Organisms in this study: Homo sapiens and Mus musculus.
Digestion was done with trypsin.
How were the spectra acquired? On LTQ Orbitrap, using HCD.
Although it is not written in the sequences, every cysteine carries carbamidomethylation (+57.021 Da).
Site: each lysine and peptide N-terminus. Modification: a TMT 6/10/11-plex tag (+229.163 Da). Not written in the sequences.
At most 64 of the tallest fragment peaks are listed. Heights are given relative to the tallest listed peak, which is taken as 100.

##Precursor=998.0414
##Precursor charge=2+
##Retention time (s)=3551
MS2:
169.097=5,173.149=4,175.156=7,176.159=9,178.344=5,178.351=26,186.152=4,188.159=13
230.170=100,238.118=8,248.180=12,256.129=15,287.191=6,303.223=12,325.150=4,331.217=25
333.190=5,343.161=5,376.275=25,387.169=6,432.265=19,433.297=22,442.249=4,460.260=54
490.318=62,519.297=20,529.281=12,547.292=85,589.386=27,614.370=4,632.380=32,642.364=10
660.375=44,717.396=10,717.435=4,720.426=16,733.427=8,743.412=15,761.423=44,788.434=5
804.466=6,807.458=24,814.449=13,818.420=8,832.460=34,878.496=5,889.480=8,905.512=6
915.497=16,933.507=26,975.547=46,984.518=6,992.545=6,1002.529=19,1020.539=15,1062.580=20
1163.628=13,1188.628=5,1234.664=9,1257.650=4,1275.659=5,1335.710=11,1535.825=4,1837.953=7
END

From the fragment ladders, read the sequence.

The precursor, m/z 998.0414 with charge state 2+, has neutral mass 1994.068 Da.

y series, read from the C-terminus, beginning at water plus a proton (19.018):
y1 376.275: +357.257 = K(+229.16)
y2 433.297: +57.022 = G
y3 490.318: +57.021 = G
y4 589.386: +99.068 = V
y5 720.426: +131.040 = M
y6 807.458: +87.032 = S
y7 878.496: +71.038 = A
y8 975.547: +97.051 = P
y9 1062.580: +87.033 = S
y10 1163.628: +101.048 = T
y11 1234.664: +71.036 = A
y12 1335.710: +101.046 = T
y14 1535.825: +200.115 = a gap that could be L/I + S, or T + V
Step from the last y ion to MH+: 459.25 = a gap that could be E + T, after taking off the terminal +229.16

b series | from N-terminus | start H+ (1.007):
b1 331.217: +330.210 = T with the terminal +229.16
b2 460.260: +129.043 = E
b3 547.292: +87.032 = S
b4 660.375: +113.083 = L/I
b5 761.423: +101.048 = T
b6 832.460: +71.037 = A
b7 933.507: +101.047 = T
b8 1020.539: +87.032 = S
b10 1188.628: +168.089 = a gap that could be A + P
b11 1275.659: +87.031 = S

Result: TESITATSPASMVGGK, 1994.076 Da (calculated). Telling L from I takes more than these masses.

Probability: 99%
Assigned peaks: internal PA 169.097 | cleaved tag 230.170 | internal SPA-H2O 238.118 | internal SPA 256.129 | a1 303.223 | b1 331.217 | internal SPAS 343.161 | y1 376.275 | internal PASM 387.169 | a2 432.265 | y2 433.297 | b2-H2O 442.249 | b2 460.260 | y3 490.318 | a3 519.297 | b3-H2O 529.281 | b3 547.292 | y4 589.386 | a4 632.380 | b4-H2O 642.364 | b4 660.375 | y5 720.426 | a5 733.427 | b5-H2O 743.412 | b5 761.423 | a6 804.466 | y6 807.458 | b6-H2O 814.449 | b6 832.460 | y7 878.496 | a7 905.512 | b7-H2O 915.497 | b7 933.507 | y8 975.547 | a8 992.545 | b8-H2O 1002.529 | b8 1020.539 | y9 1062.580 | y10 1163.628 | b10 1188.628 | y11 1234.664 | b11-H2O 1257.650 | b11 1275.659 | y12 1335.710 | y14 1535.825